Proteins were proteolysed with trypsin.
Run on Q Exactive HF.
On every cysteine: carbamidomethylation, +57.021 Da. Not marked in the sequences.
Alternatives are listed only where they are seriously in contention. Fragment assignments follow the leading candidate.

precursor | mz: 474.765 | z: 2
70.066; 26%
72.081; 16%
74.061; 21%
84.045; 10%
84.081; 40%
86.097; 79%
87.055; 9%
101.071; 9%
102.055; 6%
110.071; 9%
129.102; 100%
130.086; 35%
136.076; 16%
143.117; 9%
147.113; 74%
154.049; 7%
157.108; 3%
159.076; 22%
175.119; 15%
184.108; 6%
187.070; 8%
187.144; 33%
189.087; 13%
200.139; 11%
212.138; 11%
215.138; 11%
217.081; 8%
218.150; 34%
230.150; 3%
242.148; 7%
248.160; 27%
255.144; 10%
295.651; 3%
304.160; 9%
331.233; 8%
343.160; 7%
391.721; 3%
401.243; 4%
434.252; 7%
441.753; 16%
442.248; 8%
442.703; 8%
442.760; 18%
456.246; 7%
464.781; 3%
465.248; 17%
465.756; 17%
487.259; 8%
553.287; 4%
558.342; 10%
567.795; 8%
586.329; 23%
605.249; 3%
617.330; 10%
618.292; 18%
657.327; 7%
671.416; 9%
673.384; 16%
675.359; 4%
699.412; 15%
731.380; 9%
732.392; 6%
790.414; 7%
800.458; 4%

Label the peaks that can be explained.
ion	m/z
y(1)+ +K	147.113
y(2)+ +A	218.150
y(3)+ +I	331.233
y(6)+ +DNI	673.384
y(7)++ +K	401.243
b(5)+	618.292
b(6)+ +I	731.380
y(1)-H2O+	129.102
y(1)-NH3+	130.086
y(2)-H2O+	200.139
b(2)-CH4SO+	212.138
prec-CH4SO++	442.760
prec-H2O++	465.756
internal DNI	343.160
internal DNII	456.246
Imm-K-NH3	84.081
Imm-L/I	86.097
Imm-N	87.055

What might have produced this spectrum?
1. M(+15.99)KDNIIAK, probability 98%

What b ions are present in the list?
b5 and b6.